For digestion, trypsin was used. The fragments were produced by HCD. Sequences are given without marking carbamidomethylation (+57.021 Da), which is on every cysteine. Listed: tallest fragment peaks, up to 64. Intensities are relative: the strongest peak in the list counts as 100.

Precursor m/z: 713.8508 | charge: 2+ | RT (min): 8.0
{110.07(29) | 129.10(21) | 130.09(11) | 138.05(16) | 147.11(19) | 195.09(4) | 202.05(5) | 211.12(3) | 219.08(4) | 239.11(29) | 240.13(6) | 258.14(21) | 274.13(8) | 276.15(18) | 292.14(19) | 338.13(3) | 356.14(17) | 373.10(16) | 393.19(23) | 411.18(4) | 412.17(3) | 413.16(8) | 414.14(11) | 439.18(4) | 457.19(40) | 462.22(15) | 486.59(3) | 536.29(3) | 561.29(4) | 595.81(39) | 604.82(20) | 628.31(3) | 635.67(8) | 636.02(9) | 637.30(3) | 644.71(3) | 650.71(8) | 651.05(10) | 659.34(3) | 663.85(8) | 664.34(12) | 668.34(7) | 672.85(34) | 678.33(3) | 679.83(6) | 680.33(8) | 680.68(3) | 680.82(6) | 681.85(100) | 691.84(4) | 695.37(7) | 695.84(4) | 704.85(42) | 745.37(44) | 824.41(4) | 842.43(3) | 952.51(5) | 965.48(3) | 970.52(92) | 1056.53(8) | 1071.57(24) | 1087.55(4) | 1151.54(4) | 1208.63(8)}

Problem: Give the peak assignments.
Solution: y1+ 147.11, y2+ 276.15, y4+ 462.22, y5+ 561.29, y7+ 745.37, y9+ 970.52, y10+ 1071.57, y10++ 536.29, y11+ 1208.63, y11++ 604.82, y12++ 678.33, b2+ 219.08, b3+ 356.14, b4+ 457.19, b9+ 965.48, b11+ 1151.54, y1-H2O+ 129.10, y1-NH3+ 130.09, y2-H2O+ 258.14, y9-H2O+ 952.51, y11-H2O++ 595.81, b3-CH4SO+ 292.14, b3-H2O+ 338.13, b4-CH4SO+ 393.19, b4-H2O+ 439.18, b11-CH4SO+ 1087.55, parent-CH4SO++ 681.85, parent-H2O++ 704.85, HT internal 239.11, immonium H 110.07

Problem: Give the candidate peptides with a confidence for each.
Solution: AM(ox)HTPKPSVGEEK
How sure: very strong, 99%

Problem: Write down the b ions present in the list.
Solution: b2, b3, b4, b9 and b11.